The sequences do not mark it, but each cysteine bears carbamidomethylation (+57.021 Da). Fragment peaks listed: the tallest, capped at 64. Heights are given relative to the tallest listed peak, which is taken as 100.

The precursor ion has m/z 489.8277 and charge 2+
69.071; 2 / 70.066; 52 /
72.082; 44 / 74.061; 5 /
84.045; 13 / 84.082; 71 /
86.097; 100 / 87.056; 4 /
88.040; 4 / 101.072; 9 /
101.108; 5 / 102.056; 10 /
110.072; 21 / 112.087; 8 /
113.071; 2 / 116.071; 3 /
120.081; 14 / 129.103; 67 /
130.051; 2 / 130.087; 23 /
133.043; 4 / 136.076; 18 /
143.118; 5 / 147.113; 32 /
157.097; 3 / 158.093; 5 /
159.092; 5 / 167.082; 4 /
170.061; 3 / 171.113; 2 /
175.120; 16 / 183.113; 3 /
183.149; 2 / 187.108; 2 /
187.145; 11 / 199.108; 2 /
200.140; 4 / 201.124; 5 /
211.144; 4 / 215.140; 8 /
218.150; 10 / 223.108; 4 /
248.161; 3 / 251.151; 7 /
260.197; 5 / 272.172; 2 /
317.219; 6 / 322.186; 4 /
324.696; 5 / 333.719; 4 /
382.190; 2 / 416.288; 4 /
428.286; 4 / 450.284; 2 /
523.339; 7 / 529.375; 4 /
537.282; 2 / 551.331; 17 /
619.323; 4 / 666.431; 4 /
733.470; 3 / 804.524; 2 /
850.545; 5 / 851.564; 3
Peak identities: {"V immonium": 72.082, "K-NH3 immonium": 84.082, "L/I immonium": 86.097, "a1": 101.108, "H immonium": 110.072, "y1-H2O": 129.103, "y1-NH3": 130.087, "y1": 147.113, "b2-NH3": 183.113, "b2": 200.140, "y2": 260.197, "y3": 317.219, "internal ALH": 322.186, "y6(2+)": 333.719, "y4": 416.288, "b4": 450.284, "y5": 529.375, "y6": 666.431, "y8": 850.545}
Peptide: KALHLVGLK - firm
Molecular formula: C46H83N13O10; Calculated monoisotopic mass: 977.6386 Da; Share of listed intensity explained: 57%; Bond coverage: 8 of 8; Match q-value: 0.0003; Protein: Fatty acid synthase (Fasn, P19096); Position in protein: 1378-1386; Organism: Mus musculus; Observed mass: 977.641 Da

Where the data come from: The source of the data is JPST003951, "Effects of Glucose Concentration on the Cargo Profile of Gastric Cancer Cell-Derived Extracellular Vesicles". Species sampled: Mus musculus. Experimental condition: strain: GAN-KP gastric cancer cells; material: extracellular vesicles from conditioned medium. Proteins were proteolysed with trypsin. The mass spectrometer was Q Exactive.